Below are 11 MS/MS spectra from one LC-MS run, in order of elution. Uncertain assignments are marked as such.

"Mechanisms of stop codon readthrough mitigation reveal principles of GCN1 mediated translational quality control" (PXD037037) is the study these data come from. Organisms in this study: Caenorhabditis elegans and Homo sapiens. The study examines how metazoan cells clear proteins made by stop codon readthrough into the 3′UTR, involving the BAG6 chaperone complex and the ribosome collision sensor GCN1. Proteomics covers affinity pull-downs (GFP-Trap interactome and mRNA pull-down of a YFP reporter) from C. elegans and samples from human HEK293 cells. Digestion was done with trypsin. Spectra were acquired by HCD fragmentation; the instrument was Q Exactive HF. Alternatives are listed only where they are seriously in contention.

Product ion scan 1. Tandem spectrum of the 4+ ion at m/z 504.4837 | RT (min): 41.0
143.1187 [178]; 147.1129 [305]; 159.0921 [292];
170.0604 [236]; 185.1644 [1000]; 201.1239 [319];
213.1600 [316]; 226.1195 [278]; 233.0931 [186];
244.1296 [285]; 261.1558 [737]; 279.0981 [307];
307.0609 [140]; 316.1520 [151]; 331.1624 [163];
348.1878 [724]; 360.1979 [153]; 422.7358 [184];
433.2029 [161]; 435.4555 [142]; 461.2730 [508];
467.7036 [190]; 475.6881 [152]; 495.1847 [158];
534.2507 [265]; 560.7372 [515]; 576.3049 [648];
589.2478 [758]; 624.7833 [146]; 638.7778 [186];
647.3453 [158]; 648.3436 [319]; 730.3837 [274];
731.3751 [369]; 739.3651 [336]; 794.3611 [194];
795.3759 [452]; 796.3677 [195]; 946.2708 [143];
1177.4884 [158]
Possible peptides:
1. GIHGEHSESEGGVYDISNK (0.99)
Formula: C84H127N25O33
Precursor mass error: +1.4 ppm
Explained intensity: 52%
Cleavages seen: 10 of 18
Taxon: Caenorhabditis elegans
Assignments: 147.1129 [y1+]; 261.1558 [y2+]; 348.1878 [y3+]; 461.2730 [y4+]; 576.3049 [y5+]; 739.3651 [y6+]; 316.1520 [b6++]; 467.7036 [b9++]; 560.7372 [b11++]; 1177.4884 [b12+]; 589.2478 [b12++]; 638.7778 [b13++]; 244.1296 [y2-NH3+]; 331.1624 [y3-NH3+]; 143.1187 [a2+]; 201.1239 [int(IS)]; 279.0981 [int(YD)]

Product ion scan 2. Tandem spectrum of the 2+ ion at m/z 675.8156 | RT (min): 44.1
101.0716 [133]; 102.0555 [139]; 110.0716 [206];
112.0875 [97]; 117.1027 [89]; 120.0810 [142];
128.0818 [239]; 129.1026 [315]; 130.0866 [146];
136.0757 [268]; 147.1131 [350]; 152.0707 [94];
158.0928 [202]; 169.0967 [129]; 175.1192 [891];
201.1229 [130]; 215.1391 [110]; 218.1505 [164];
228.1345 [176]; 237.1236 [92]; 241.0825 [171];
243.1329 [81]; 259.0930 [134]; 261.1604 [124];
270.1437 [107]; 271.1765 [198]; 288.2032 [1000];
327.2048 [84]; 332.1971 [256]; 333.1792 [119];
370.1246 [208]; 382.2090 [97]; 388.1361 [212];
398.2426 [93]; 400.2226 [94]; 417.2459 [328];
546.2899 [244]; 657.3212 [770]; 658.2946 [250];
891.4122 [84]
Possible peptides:
1. VC[+57.0215]TVEDNSLADK (0.85)
Formula: C54H91N15O23S
Precursor mass error: +2.5 ppm
Explained intensity: 13%
Cleavages seen: 3 of 11
Taxon: Caenorhabditis elegans
Assignments: 147.1131 [y1+]; 333.1792 [y3+]; 891.4122 [y8+]; 129.1026 [y1-H2O+]; 130.0866 [y1-NH3+]; 102.0555 [imm(E)]

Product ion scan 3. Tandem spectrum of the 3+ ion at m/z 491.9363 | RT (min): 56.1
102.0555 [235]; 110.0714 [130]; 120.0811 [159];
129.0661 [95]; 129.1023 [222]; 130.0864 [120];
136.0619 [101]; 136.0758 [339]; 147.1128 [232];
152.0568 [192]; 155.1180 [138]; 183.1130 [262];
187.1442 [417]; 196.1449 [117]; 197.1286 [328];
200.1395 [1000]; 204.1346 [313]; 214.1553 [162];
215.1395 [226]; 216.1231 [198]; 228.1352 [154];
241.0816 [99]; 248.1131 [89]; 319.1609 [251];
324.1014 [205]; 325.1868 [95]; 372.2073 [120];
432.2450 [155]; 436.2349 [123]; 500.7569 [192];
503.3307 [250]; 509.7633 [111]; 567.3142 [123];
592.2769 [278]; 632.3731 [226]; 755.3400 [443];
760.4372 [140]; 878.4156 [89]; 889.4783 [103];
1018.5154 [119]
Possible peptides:
1. QLTLEEQESLRK (0.99)
Formula: C62H108N18O23
Precursor mass error: +2.4 ppm
Explained intensity: 43%
Cleavages seen: 6 of 11
Taxon: Caenorhabditis elegans
Assignments: 147.1128 [y1+]; 503.3307 [y4+]; 632.3731 [y5+]; 760.4372 [y6+]; 889.4783 [y7+]; 1018.5154 [y8+]; 509.7633 [y8++]; 129.1023 [y1-H2O+]; 130.0864 [y1-NH3+]; 200.1395 [y3-NH3++]; 372.2073 [y6-NH3++]; 436.2349 [y7-H2O++]; 500.7569 [y8-H2O++]; 325.1868 [b3-H2O+]; 567.3142 [b5-H2O+]; 214.1553 [a2+]; 102.0555 [imm(E)]
Looks chimeric with: NLYC[+57.0215]IDGK/2 at m/z 491.74, with 204.1346 [y2+]; 228.1352 [b2+]; 319.1609 [y3+]; 432.2450 [y4+]; 592.2769 [y5+]; 755.3400 [y6+]

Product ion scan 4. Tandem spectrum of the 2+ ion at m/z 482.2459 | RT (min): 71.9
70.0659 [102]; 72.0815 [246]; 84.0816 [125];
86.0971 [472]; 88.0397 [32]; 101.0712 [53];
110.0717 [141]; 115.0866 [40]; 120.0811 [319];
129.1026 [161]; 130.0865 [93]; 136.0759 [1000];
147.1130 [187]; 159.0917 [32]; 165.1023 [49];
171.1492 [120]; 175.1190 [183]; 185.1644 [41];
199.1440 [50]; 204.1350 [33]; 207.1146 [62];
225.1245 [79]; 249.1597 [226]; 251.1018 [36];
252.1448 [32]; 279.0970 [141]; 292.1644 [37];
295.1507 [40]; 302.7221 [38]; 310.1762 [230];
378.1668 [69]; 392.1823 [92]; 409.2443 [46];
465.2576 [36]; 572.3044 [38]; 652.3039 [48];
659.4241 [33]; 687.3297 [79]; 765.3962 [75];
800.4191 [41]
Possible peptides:
1. YLDYVYK (0.99)
Formula: C48H66N8O13
Precursor mass error: +2.4 ppm
Explained intensity: 68%
Cleavages seen: 6 of 6
Assignments: 147.1130 [y1+]; 310.1762 [y2+]; 409.2443 [y3+]; 572.3044 [y4+]; 687.3297 [y5+]; 800.4191 [y6+]; 392.1823 [b3+]; 129.1026 [y1-H2O+]; 130.0865 [y1-NH3+]; 292.1644 [y2-H2O+]; 249.1597 [a2+]; 251.1018 [int(DY-CO)]; 279.0970 [int(DY)]; 378.1668 [int(DYV)]; 72.0815 [imm(V)]; 84.0816 [imm(K-NH3)]; 86.0971 [imm(L/I)]; 88.0397 [imm(D)]; 136.0759 [imm(Y)]

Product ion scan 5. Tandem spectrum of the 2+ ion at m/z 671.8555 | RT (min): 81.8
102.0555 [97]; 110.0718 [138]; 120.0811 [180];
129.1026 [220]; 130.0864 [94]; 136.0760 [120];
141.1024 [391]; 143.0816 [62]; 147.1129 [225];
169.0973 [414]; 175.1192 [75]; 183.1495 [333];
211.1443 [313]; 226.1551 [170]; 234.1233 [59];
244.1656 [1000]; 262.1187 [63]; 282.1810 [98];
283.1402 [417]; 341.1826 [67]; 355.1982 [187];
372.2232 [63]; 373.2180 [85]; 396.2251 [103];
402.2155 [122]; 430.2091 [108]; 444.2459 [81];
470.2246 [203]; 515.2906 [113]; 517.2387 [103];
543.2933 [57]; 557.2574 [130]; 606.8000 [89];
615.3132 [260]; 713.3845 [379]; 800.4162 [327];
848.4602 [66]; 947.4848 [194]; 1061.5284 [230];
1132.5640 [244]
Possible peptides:
1. LPANFSPTAAEPK (0.99)
Formula: C61H95N15O19
Precursor mass error: +2.7 ppm
Explained intensity: 88%
Cleavages seen: 9 of 12
Taxon: Caenorhabditis elegans
Assignments: 147.1129 [y1+]; 244.1656 [y2+]; 444.2459 [y4+]; 713.3845 [y7+]; 800.4162 [y8+]; 947.4848 [y9+]; 1061.5284 [y10+]; 1132.5640 [y11+]; 615.3132 [y12++]; 211.1443 [b2+]; 282.1810 [b3+]; 396.2251 [b4+]; 543.2933 [b5+]; 129.1026 [y1-H2O+]; 130.0864 [y1-NH3+]; 226.1551 [y2-H2O+]; 355.1982 [y3-H2O+]; 606.8000 [y12-NH3++]; 183.1495 [a2+]; 141.1024 [int(PA-CO)]; 143.0816 [int(AA)]; 169.0973 [int(PA)]; 234.1233 [int(NF-CO)]; 262.1187 [int(NF)]; 283.1402 [int(PAN)]; 341.1826 [int(PTAA)]; 430.2091 [int(PANF)]; 470.2246 [int(PTAAE)]; 517.2387 [int(PANFS)]; 102.0555 [imm(E)]; 120.0811 [imm(F)]

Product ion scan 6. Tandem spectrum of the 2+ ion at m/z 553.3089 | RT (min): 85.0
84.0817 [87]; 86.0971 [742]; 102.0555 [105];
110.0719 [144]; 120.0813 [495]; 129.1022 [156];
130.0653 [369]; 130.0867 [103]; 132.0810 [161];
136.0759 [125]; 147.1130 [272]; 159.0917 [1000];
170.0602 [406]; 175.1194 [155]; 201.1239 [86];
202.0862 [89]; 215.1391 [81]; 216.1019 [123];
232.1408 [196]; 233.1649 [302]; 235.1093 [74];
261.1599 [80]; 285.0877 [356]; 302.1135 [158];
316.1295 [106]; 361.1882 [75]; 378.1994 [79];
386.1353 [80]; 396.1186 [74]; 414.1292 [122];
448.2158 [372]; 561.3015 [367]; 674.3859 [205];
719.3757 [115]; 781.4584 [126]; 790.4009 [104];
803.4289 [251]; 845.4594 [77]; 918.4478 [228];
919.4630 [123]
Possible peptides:
1. FLM[+15.9949]ANGPLVK (0.60)
Assignments: 147.1130 [y1+]; 845.4594 [y8+]; 261.1599 [b2+]; 129.1022 [y1-H2O+]; 130.0867 [y1-NH3+]; 781.4584 [y8-CH4SO+]; 233.1649 [a2+]; 84.0817 [imm(K-NH3)]; 86.0971 [imm(L/I)]; 120.0813 [imm(F)]
Looks chimeric with: WDELLSEGR/2 at m/z 552.77, with 175.1194 [y1+]; 232.1408 [y2+]; 302.1135 [b2+]; 448.2158 [y4+]; 561.3015 [y5+]; 674.3859 [y6+]; 803.4289 [y7+]; 918.4478 [y8+]

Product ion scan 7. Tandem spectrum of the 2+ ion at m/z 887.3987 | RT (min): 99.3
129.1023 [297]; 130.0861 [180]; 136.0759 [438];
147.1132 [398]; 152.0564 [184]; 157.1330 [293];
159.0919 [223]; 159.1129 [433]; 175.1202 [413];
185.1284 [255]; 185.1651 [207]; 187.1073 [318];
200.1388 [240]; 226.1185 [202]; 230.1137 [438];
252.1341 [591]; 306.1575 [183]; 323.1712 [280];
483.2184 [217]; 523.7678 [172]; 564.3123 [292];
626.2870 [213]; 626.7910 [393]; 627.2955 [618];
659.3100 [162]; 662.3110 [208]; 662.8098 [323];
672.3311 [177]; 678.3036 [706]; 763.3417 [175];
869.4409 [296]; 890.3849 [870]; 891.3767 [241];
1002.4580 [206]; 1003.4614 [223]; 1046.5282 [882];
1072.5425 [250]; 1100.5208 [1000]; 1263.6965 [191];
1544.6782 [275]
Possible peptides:
1. TQGGSDQPLPDGWEMR (0.90)
Formula: C74H112N22O27S
Precursor mass error: +2.3 ppm
Explained intensity: 32%
Cleavages seen: 7 of 15
Taxon: Caenorhabditis elegans
Assignments: 175.1202 [y1+]; 306.1575 [y2+]; 678.3036 [y5+]; 890.3849 [y7+]; 1003.4614 [y8+]; 1100.5208 [y9+]; 1544.6782 [y14+]; 230.1137 [b2+]; 159.0919 [imm(W)]

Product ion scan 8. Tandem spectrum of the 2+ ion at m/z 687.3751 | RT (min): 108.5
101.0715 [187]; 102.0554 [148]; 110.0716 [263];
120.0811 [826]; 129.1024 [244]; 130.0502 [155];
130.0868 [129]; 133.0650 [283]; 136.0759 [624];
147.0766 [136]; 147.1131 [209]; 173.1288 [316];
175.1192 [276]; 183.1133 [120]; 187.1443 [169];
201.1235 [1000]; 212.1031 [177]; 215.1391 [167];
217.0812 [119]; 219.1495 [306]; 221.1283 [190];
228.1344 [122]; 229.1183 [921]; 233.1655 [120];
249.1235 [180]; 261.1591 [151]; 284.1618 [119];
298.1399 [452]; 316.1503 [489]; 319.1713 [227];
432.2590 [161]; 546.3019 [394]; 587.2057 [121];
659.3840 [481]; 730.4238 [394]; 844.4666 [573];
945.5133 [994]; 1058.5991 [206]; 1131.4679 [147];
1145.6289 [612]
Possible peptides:
1. VESLTNALNLGSR (0.99)
Formula: C57H100N18O21
Precursor mass error: +3.3 ppm
Explained intensity: 61%
Cleavages seen: 10 of 12
Taxon: Caenorhabditis elegans
Assignments: 175.1192 [y1+]; 319.1713 [y3+]; 432.2590 [y4+]; 546.3019 [y5+]; 659.3840 [y6+]; 730.4238 [y7+]; 844.4666 [y8+]; 945.5133 [y9+]; 1058.5991 [y10+]; 1145.6289 [y11+]; 229.1183 [b2+]; 316.1503 [b3+]; 298.1399 [b3-H2O+]; 201.1235 [a2+]; 187.1443 [int(LT-CO)]; 215.1391 [int(LT)]; 217.0812 [int(ES)]; 228.1344 [int(LN)]; 102.0554 [imm(E)]

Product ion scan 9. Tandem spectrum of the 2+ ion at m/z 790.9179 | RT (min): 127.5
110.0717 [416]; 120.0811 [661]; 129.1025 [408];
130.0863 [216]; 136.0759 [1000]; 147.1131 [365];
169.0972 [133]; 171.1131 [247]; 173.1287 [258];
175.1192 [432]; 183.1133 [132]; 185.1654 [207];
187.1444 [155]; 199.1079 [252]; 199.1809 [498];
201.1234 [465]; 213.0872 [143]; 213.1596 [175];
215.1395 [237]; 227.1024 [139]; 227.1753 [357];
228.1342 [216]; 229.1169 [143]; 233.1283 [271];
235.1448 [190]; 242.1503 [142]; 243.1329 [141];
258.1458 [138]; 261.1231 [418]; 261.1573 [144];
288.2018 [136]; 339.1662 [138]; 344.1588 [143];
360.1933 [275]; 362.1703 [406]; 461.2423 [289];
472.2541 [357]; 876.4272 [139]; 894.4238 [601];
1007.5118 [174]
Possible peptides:
1. TPYVILPASDTFEK (0.90)
Formula: C74H113N15O23
Precursor mass error: +5.0 ppm
Explained intensity: 65%
Cleavages seen: 6 of 13
Taxon: Caenorhabditis elegans
Assignments: 147.1131 [y1+]; 894.4238 [y8+]; 1007.5118 [y9+]; 199.1079 [b2+]; 362.1703 [b3+]; 461.2423 [b4+]; 129.1025 [y1-H2O+]; 130.0863 [y1-NH3+]; 258.1458 [y2-H2O+]; 876.4272 [y8-H2O+]; 344.1588 [b3-H2O+]; 171.1131 [a2+]; 169.0972 [int(PA)]; 185.1654 [int(VI-CO)]; 199.1809 [int(IL-CO)]; 213.1596 [int(VI)]; 227.1753 [int(IL)]; 233.1283 [int(PY-CO)]; 261.1231 [int(PY)]; 360.1933 [int(PYV)]; 120.0811 [imm(F)]; 136.0759 [imm(Y)]

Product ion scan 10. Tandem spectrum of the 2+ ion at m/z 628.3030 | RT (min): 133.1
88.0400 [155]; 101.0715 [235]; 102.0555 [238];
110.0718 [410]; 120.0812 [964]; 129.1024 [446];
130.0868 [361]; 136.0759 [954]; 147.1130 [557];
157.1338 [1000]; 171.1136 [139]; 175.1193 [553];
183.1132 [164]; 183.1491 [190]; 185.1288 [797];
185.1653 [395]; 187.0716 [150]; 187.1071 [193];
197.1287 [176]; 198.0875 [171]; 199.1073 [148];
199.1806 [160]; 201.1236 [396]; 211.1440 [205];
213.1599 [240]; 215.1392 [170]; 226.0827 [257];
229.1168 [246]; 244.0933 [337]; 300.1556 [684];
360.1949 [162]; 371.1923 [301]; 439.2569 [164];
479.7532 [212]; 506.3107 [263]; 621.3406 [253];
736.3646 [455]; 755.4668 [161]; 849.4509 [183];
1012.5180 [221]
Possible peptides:
1. QDYIDDLFAR (0.99)
Formula: C56H82N14O19
Precursor mass error: +2.7 ppm
Explained intensity: 36%
Cleavages seen: 6 of 9
Taxon: Caenorhabditis elegans
Assignments: 175.1193 [y1+]; 506.3107 [y4+]; 621.3406 [y5+]; 736.3646 [y6+]; 849.4509 [y7+]; 1012.5180 [y8+]; 244.0933 [b2+]; 226.0827 [b2-H2O+]; 101.0715 [a1+]; 88.0400 [imm(D)]; 120.0812 [imm(F)]; 136.0759 [imm(Y)]

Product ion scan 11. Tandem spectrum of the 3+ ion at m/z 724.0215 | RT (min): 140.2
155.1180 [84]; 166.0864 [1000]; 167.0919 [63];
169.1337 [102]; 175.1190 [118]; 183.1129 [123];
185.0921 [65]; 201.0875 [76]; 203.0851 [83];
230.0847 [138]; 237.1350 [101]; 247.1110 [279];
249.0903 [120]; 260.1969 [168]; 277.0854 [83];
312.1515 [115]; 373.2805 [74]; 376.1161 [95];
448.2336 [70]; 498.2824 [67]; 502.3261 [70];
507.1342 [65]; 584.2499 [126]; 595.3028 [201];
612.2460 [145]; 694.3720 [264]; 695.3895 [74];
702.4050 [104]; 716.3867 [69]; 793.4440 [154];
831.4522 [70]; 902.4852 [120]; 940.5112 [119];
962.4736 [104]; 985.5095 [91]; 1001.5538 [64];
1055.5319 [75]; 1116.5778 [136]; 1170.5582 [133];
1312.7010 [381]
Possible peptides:
1. VM[+15.9949]MEDVHPVDVAEAEELLK (0.99)
Formula: C93H152N22O33S2
Precursor mass error: +4.3 ppm
Explained intensity: 33%
Cleavages seen: 10 of 18
Taxon: Caenorhabditis elegans
Assignments: 260.1969 [y2+]; 373.2805 [y3+]; 502.3261 [y4+]; 702.4050 [y6+]; 831.4522 [y7+]; 902.4852 [y8+]; 1001.5538 [y9+]; 1116.5778 [y10+]; 1312.7010 [y12+]; 962.4736 [y17++]; 247.1110 [b2+]; 716.3867 [y13-H2O++]; 183.1129 [b2-CH4SO+]; 376.1161 [int(MED)]